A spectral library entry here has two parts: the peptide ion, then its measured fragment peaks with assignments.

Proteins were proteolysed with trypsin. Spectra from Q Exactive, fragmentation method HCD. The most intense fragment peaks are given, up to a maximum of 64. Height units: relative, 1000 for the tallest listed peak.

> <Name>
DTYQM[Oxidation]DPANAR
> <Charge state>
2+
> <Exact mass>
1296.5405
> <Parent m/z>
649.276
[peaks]
96.774 = 49
101.071 = 67 Q immonium
129.102 = 38
136.075 = 769 Y immonium
144.065 = 45
171.075 = 25
175.118 = 123 y1+
178.052 = 26
181.096 = 114
189.086 = 107 a2+
195.075 = 27
199.070 = 49 b2-H2O+
217.081 = 139 b2+
242.149 = 37
246.154 = 110 y2+
259.073 = 31
275.101 = 43
276.101 = 36 internal-QM[Oxidation]
292.128 = 315 internal-YQ
294.148 = 41
334.138 = 79
360.198 = 90 y3+
362.132 = 212 b3-H2O+
374.099 = 38
380.143 = 41 b3+
391.126 = 52 internal-QM[Oxidation]D
397.170 = 52
400.711 = 56
404.193 = 24
418.701 = 26
419.200 = 55
431.235 = 43 y4+
450.701 = 190 y8-H2O++
459.706 = 98 y8++
490.191 = 39 b4-H2O+
491.250 = 42
491.723 = 29
508.200 = 65 b4+
509.237 = 31 y9-CH4SO++
511.258 = 27 y5-NH3+
523.719 = 155
528.286 = 1000 y5+
532.725 = 43 y9-NH3++
541.236 = 136 y9++
554.189 = 44 internal-YQM[Oxidation]D
584.374 = 106
608.270 = 30
608.763 = 31
617.273 = 71 precursor-CH4SO++
626.287 = 24 y6-NH3+
632.255 = 46
637.223 = 24 b5-H2O+
640.270 = 29 precursor-H2O++
643.312 = 329 y6+
655.235 = 40 b5+
726.349 = 135 y7-CH4SO+
790.347 = 516 y7+
800.400 = 33
837.376 = 55
854.408 = 96 y8-CH4SO+
901.373 = 113 y8-NH3+
918.404 = 256 y8+
1017.467 = 25 y9-CH4SO+
1081.464 = 65 y9+
Estimated confidence: 0.99